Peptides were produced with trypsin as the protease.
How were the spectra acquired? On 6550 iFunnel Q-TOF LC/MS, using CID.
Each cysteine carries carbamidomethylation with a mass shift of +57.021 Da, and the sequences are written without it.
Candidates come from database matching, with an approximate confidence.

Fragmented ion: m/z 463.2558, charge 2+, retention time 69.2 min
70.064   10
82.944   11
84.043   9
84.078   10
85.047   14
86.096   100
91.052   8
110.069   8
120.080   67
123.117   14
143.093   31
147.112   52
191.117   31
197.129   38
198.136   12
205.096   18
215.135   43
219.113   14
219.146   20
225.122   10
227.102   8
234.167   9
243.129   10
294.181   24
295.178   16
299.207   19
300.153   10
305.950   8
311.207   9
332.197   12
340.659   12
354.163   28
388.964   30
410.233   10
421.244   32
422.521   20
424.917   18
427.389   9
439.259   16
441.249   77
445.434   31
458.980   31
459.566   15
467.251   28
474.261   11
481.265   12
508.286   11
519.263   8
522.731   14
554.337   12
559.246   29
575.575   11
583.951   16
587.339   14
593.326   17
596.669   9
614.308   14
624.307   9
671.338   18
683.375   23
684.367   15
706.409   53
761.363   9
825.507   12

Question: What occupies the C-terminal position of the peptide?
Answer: K = lysine.

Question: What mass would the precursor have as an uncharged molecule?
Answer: Take the m/z, subtract 1.00728, multiply what remains by 2, and you get 924.497 Da.

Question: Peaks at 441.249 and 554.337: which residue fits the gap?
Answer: It works out to 113.088, which fits leucine or isoleucine (L/I) (residue mass 113.084).

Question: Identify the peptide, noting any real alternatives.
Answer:
1. ELELFFK (98%)

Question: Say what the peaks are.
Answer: 84.04 immonium E-H2O | 86.10 immonium L/I | 120.08 immonium F | 147.11 y1 | 215.14 a2 | 225.12 b2-H2O | 243.13 b2 | 294.18 y2 | 354.16 b3-H2O | 441.25 y3 | 467.25 b4-H2O | 554.34 y4 | 614.31 b5-H2O | 683.38 y5

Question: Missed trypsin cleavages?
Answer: No missed cleavages.

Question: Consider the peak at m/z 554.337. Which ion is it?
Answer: Assignment for m/z 554.337: y4, i.e. the last 4 residues (LFFK), charge 1+.

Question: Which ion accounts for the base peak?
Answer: m/z: 86.096 | Ion: immonium L/I | Description: the immonium ion of leucine or isoleucine

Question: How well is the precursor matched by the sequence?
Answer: Expected m/z 463.2551; deviation +1.5 ppm.